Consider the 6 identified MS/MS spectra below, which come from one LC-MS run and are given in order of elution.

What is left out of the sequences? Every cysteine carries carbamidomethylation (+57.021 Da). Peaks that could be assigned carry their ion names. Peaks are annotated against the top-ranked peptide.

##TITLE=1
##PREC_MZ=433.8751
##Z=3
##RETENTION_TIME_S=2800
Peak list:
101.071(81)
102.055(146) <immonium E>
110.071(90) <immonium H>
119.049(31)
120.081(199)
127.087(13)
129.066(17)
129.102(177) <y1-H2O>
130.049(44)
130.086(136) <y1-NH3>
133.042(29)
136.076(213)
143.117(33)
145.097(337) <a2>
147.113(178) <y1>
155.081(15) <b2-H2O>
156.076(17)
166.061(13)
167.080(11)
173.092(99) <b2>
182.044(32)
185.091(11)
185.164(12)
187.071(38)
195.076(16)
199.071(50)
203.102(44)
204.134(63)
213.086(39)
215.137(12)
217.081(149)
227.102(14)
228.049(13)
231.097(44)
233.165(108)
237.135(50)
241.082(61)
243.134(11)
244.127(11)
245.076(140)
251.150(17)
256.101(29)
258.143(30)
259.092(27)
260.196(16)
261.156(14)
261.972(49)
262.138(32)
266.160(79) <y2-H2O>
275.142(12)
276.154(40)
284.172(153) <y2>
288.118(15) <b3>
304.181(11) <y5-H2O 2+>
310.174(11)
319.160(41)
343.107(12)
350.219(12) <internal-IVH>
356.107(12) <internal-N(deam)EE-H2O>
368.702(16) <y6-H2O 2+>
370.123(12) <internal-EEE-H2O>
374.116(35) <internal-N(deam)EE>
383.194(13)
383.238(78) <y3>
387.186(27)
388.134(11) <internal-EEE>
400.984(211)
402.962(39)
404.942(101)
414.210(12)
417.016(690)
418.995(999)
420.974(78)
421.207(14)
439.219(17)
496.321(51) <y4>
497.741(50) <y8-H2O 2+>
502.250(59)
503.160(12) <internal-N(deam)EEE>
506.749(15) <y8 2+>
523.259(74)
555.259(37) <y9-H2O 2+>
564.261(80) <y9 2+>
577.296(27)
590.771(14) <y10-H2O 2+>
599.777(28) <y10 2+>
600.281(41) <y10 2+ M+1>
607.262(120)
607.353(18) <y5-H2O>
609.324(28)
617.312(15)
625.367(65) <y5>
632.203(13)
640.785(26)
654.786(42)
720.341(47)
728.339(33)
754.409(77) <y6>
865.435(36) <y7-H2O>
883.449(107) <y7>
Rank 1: TAN(deam)EEEEIVHK, 99%
Measured neutral mass: 1298.603 Da

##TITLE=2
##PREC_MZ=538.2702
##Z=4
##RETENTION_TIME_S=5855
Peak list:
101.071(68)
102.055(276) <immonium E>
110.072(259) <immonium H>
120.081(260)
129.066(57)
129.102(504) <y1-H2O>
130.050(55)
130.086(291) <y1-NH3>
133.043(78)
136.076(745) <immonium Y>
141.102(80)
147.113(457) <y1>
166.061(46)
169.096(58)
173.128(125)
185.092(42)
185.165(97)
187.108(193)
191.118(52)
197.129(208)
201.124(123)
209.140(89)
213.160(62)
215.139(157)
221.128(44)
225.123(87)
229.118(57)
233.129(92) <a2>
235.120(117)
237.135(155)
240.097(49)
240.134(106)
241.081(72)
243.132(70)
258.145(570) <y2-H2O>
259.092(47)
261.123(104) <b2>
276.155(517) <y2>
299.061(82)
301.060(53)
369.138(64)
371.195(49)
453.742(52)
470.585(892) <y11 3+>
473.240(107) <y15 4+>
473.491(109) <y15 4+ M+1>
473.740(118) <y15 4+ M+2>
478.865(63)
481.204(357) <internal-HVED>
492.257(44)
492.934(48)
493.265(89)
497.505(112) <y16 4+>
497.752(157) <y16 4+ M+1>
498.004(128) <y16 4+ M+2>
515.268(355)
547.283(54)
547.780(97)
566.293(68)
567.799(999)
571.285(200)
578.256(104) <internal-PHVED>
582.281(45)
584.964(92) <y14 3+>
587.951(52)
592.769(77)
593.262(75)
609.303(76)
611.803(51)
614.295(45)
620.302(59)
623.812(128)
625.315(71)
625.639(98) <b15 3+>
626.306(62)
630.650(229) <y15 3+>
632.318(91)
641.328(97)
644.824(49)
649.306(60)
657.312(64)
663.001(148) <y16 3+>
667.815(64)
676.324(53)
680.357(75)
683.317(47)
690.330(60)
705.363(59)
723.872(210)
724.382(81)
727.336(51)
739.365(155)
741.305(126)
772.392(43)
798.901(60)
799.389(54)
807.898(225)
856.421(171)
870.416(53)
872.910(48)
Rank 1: YPHVEDYRRTVTEIDEK, 90%
Measured neutral mass: 2149.052 Da

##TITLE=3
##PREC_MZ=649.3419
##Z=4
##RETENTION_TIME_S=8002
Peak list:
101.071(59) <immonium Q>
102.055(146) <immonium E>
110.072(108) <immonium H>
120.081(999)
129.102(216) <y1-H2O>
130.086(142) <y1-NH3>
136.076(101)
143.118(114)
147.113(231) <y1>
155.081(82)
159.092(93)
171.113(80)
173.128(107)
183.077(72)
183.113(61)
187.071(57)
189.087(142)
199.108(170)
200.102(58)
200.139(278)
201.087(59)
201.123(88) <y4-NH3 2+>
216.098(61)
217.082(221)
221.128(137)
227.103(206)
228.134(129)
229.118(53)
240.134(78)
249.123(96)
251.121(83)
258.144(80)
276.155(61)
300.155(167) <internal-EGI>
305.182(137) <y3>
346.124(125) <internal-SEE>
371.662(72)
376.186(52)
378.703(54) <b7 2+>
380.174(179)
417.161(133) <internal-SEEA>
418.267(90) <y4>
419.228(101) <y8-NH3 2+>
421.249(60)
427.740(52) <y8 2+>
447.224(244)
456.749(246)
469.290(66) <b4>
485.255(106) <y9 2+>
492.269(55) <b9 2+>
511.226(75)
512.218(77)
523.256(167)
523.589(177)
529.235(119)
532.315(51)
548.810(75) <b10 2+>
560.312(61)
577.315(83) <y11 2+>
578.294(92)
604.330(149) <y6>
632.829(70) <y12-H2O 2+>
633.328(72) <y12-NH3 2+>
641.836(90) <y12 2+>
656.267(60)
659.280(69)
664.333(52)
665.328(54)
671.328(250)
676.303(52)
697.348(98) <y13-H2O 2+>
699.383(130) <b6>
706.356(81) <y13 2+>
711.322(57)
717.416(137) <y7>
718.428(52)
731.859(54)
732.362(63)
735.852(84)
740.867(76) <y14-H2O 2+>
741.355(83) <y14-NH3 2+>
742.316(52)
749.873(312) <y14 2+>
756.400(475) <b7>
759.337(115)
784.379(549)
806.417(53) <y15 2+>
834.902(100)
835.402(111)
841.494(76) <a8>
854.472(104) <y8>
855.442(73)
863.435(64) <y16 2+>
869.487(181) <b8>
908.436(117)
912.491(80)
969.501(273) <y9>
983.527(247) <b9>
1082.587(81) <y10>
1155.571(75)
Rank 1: IRAQTEGINISEEALN(deam)HLGEIGTK, 99%
Measured neutral mass: 2593.338 Da

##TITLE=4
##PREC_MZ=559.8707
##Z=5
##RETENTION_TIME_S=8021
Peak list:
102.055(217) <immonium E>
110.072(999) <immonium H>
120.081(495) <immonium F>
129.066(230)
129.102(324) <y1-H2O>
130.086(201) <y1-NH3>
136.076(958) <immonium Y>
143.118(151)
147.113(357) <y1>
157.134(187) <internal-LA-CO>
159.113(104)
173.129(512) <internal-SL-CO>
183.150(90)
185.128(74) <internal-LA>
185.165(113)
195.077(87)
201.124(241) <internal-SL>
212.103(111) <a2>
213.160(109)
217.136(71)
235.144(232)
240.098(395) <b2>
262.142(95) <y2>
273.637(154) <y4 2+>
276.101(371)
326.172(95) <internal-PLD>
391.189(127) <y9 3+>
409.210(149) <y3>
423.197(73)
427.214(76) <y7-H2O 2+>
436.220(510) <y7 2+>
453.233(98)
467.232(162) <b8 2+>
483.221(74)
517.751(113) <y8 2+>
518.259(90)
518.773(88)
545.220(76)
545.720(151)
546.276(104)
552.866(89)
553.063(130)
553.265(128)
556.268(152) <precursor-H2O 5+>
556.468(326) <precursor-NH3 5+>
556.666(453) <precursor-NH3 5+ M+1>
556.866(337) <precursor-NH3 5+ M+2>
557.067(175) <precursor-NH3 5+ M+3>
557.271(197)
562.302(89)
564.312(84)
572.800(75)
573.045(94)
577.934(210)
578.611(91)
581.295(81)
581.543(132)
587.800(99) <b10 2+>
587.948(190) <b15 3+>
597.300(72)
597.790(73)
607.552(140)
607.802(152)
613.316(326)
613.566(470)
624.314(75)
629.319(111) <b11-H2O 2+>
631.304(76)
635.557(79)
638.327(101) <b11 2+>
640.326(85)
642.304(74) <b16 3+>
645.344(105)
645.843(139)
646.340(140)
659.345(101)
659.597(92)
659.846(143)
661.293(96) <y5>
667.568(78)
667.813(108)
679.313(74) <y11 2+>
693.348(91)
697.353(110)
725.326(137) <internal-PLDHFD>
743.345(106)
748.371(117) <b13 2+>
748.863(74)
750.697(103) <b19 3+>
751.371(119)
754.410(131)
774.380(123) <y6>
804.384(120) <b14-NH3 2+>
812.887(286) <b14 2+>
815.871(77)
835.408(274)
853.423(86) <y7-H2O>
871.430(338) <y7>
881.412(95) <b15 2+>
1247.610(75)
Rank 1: (pyro)-QQESLARHLQTYGEHYPLDHFDK, 99%
Measured neutral mass: 2794.317 Da

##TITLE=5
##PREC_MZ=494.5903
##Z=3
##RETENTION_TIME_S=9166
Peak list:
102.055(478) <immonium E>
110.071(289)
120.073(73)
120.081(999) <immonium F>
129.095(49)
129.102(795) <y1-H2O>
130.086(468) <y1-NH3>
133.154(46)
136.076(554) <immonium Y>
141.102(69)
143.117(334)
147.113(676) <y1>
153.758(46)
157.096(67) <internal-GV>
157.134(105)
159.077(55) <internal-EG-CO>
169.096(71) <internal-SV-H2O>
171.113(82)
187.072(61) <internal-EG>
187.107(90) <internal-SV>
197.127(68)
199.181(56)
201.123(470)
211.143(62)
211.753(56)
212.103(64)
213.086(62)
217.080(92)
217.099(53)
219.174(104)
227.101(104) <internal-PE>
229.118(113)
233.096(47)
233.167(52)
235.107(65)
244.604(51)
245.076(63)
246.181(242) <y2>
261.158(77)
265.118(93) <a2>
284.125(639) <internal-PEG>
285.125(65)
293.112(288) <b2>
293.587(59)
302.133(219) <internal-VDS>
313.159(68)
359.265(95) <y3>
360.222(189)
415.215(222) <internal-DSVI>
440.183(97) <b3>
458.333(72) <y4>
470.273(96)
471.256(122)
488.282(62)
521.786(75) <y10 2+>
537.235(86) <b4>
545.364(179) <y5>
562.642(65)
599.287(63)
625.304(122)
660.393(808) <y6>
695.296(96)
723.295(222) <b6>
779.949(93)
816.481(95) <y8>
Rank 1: YEFPEGVDSVIVK, 99%
Measured neutral mass: 1480.749 Da

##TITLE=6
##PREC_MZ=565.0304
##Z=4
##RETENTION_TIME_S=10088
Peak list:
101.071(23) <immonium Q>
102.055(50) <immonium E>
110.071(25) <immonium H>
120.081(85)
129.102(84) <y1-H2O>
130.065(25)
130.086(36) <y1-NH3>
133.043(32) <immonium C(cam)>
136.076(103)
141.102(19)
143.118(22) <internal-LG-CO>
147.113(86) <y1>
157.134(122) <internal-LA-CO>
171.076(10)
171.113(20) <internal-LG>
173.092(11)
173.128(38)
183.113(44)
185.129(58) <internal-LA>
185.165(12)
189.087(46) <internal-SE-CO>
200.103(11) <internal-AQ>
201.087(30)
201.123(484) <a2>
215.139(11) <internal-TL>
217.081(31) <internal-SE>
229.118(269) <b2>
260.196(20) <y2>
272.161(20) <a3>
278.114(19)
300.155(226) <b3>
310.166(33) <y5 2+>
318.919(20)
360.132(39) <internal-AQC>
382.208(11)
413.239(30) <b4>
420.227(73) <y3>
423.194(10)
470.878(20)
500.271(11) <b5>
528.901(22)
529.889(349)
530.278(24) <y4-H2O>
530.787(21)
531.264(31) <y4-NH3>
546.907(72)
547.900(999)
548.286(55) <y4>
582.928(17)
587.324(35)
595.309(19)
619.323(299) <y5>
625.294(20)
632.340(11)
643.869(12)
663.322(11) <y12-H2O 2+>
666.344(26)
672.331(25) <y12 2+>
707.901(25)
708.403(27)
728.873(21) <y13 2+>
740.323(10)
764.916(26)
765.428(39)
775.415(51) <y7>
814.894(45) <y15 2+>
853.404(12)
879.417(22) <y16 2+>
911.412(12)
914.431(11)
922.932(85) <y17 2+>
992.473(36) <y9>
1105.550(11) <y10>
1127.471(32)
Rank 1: DLALSEGDIHTLGCGVAQCLK, 99%
Measured neutral mass: 2256.092 Da

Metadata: In terms of species, the sample is from Homo sapiens. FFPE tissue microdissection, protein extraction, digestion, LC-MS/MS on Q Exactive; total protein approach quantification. Recorded for this sample: material: colorectal tissue, microdissected cells (FFPE); clinical group: adenoma. Protease for the digest: trypsin. The method of fragmentation was HCD.